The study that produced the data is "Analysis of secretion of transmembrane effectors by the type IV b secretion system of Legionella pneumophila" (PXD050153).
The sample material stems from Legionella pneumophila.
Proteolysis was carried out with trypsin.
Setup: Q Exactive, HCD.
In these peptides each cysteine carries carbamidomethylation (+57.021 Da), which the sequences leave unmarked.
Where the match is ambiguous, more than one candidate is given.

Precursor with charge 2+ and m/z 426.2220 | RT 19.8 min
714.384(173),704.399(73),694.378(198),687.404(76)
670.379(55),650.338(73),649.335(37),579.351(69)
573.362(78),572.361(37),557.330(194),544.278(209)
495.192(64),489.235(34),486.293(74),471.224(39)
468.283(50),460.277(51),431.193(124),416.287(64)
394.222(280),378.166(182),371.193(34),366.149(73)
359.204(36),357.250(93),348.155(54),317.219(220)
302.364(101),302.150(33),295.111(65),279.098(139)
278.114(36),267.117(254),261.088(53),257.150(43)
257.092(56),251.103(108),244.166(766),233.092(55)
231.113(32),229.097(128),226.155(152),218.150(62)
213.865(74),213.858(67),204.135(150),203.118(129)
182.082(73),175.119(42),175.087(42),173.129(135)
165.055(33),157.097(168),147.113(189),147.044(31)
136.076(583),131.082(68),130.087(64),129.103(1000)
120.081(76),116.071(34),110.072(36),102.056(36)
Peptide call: M(+15.99)FAEIPK, 65% or M(+15.99)FAELPK, 30%
These differ only by I and L, which have the same mass.
Fragment annotation, taking the likeliest candidate:
| m/z | ion |
|---|---|
| 102.056 | imm. E |
| 120.081 | imm. F |
| 129.103 | y1-H2O |
| 130.087 | y1-NH3 |
| 147.113 | y1 |
| 226.155 | y2-H2O |
| 231.113 | b2-CH4SO |
| 244.166 | y2 |
| 267.117 | a2 |
| 295.111 | b2 |
| 302.150 | b3-CH4SO |
| 348.155 | int(FAE) |
| 357.250 | y3 |
| 366.149 | b3 |
| 394.222 | precursor-CH4SO++ |
| 431.193 | b4-CH4SO |
| 468.283 | y4-H2O |
| 486.293 | y4 |
| 495.192 | b4 |
| 544.278 | b5-CH4SO |
| 557.330 | y5 |
| 704.399 | y6 |